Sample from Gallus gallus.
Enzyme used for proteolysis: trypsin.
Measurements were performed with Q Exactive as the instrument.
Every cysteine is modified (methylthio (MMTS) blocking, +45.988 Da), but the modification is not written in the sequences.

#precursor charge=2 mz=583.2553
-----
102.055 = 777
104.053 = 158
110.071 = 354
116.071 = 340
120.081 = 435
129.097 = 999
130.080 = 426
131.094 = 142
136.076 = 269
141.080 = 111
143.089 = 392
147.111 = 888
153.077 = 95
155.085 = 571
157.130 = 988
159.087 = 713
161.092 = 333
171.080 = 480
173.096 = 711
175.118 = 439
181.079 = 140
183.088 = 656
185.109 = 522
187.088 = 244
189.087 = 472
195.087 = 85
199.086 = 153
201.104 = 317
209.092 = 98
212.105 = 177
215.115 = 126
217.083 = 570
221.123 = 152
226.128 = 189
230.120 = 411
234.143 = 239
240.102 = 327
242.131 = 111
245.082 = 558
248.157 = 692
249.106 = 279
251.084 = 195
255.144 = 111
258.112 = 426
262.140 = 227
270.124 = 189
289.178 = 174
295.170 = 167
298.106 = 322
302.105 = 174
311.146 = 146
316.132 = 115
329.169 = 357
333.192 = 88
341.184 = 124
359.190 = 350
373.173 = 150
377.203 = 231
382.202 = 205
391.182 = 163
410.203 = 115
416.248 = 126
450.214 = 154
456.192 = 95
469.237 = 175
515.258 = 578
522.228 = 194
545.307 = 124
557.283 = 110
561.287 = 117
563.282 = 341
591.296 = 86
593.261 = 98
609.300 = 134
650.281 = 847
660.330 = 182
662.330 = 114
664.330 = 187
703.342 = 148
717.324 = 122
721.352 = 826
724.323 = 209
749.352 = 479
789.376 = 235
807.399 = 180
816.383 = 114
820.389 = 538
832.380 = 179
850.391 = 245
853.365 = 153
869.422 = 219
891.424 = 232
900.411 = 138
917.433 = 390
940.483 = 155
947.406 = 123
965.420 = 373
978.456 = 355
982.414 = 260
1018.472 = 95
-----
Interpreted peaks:
y1 +K	147.111
y2 +T	248.157
y3 +E	377.203
y4 +W	563.282
y5 +T	664.330
y6 +G	721.352
y7 +E	850.391
y8 +D	965.420
y3-H2O	359.190
y6-H2O	703.342
y7-H2O	832.380
y8-H2O	947.406
b3-H2O	298.106
a1	102.055
Peptide candidates:
  EADEGTWETK, 99%
Modifications: none
Chemical formula: C49H72N12O21
Bond coverage: 8 of 9
Precursor neutral mass: 1164.496 Da
Order not fixed by the main ion series: E1-A2
Probably mixed in: STSAAVGAMEDK (2+), giving b2 189.087, y2 262.140, y3 391.182, y5 593.261, y6 650.281, y7 749.352, y8 820.389, y9 891.424, y10 978.456